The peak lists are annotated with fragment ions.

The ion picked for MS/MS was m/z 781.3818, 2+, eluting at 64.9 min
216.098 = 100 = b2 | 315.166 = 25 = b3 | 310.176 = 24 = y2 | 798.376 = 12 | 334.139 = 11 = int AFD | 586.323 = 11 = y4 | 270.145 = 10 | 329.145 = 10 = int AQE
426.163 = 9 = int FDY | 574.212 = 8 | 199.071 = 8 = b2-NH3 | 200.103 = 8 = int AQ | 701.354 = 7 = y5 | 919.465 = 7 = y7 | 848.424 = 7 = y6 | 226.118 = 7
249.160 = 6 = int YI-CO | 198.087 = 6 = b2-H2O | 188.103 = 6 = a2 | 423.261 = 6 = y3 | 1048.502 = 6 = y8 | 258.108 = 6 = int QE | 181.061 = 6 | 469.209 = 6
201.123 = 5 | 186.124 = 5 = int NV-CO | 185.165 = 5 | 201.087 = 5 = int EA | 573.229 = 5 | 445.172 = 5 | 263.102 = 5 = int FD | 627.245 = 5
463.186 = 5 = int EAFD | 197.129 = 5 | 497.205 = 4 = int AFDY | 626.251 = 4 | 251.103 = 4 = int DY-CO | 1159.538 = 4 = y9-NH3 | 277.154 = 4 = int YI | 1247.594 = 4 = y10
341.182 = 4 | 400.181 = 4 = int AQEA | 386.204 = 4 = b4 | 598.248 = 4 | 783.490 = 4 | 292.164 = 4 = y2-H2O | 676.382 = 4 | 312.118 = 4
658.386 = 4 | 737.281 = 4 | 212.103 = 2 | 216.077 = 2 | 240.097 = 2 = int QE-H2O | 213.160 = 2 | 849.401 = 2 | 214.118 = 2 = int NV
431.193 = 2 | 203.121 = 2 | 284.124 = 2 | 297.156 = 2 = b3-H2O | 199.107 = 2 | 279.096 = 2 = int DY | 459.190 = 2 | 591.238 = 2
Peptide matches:
1. TNVAQEAFDYIYK (confident, 99%)
Calculated monoisotopic mass: 1560.7460 Da
Bonds covered: 10 of 12
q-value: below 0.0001
Organism: Leishmania mexicana

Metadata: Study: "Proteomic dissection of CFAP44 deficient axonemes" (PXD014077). Biological source: Leishmania mexicana MHOM/GT/2001/U1103. The sample: strain: MHOM/GT/2001/U1103 Cas9 T7; material: flagellar skeletons (axonemes) of promastigotes; genotype: parental (Cas9 T7); extract: detergent- and salt-insoluble flagellar skeleton fraction. Protease: trypsin. These are HCD spectra acquired on Q Exactive.